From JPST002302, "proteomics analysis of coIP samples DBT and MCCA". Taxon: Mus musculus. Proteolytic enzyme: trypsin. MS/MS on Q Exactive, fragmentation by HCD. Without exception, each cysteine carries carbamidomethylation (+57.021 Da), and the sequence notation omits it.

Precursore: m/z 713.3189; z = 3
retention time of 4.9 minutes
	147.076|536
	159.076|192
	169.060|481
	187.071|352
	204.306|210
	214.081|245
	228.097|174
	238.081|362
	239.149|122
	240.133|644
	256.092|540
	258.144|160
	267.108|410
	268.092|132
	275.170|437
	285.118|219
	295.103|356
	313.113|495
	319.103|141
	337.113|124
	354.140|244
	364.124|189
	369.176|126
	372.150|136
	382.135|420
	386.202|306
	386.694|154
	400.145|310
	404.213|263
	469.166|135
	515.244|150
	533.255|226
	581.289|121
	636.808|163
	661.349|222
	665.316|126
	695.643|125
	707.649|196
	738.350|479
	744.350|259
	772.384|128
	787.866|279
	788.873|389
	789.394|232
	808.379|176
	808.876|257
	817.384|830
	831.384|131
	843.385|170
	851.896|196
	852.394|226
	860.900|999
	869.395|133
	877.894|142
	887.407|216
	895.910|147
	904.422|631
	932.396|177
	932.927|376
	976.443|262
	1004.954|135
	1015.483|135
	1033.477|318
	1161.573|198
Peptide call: EGSGSSGTGEQKEDQKEEKQ
P(correct): 99%
Alternative assignments: none found
Molecular formula: C83H136N26O40
Calculated monoisotopic mass: 2136.9407 Da
Precursor error: -2.7 ppm
Explained intensity: 62%
Cleavages seen: 14 of 19
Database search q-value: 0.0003
From protein: Stress-70 protein, mitochondrial (Hspa9, P38647)
Position in protein: 660-679
Measured neutral mass: 2136.935 Da
Residues the ladder does not order: G4-S5, G9-Q11, E13-Q15
Fragment matches:
y1+ 147.076
a2+ 159.076
b2-H2O+ 169.060
b2+ 187.071
b3-H2O+ 256.092
y2-NH3+ 258.144
y2+ 275.170
b4-H2O+ 313.113
y3-H2O+ 386.202
y6-NH3++ 386.694
b5-H2O+ 400.145
y3+ 404.213
y4-H2O+ 515.244
y4+ 533.255
y9++ 581.289
y10-NH3++ 636.808
y5+ 661.349
parent-NH3+++ 707.649
y12++ 738.350
y6-NH3+ 772.384
y13++ 788.873
y14-H2O++ 808.379
y14-NH3++ 808.876
y14++ 817.384
y15-H2O++ 851.896
y15-NH3++ 852.394
y15++ 860.900
y7-NH3+ 887.407
y16-NH3++ 895.910
b18++ 932.396
y17++ 932.927
y18++ 976.443
y19++ 1004.954
y8+ 1033.477
y9+ 1161.573